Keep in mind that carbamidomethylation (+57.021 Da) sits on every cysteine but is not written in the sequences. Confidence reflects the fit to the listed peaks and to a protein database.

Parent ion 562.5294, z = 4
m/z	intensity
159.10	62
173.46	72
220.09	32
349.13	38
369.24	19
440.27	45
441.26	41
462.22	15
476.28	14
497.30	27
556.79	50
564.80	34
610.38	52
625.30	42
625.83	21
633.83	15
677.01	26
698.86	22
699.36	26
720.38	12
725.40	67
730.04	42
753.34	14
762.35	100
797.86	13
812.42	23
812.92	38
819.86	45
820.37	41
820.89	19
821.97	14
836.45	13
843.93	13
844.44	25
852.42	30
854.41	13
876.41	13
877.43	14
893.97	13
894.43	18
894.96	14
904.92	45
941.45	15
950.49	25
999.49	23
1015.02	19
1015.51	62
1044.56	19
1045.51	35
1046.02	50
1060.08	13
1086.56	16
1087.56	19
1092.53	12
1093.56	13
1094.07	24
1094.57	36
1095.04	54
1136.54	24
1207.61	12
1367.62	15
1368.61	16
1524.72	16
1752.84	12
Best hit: DSELYQVFHACRDIGAIPR
Conf.: 99%
Mass error: -0.8 ppm | Explained intensity: 56% | Neutral mass: 2246.088 Da | Stretches of unproven order: D1-S2, A10-C11, I17-P18
Ion assignments: z1 = 159.10 | z3 = 369.24 | z4 = 440.27 | z5 = 497.30 | z6 = 610.38 | z7 = 725.40 | z8^2 = 441.26 | z10^2 = 556.79 | z12^2 = 698.86 | z14^2 = 812.42 | z16^2 = 950.49 | z17^2 = 1015.02 | z17^3 = 677.01 | c2 = 220.09 | c3 = 349.13 | c4 = 462.22 | c6 = 753.34 | c7 = 852.42 | c8 = 999.49 | c9 = 1136.54 | c11 = 1367.62 | c12^2 = 762.35 | c13^2 = 819.86 | c14^2 = 876.41 | c15^2 = 904.92 | c18^2 = 1045.51 | z12^2 13C = 699.36 | z14^2 13C = 812.92 | c18^2 13C = 1046.02

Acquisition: Species of origin: Mus musculus. Experimental condition: run type: fraction series; strain: C57BL/6; material: hippocampus; extract: synaptosome fraction; treatment: DSSO cross-linking; fraction: SCX fraction 18. Proteolysis was carried out with trypsin. Which instrument and fragmentation? LTQ Orbitrap Elite and ETD.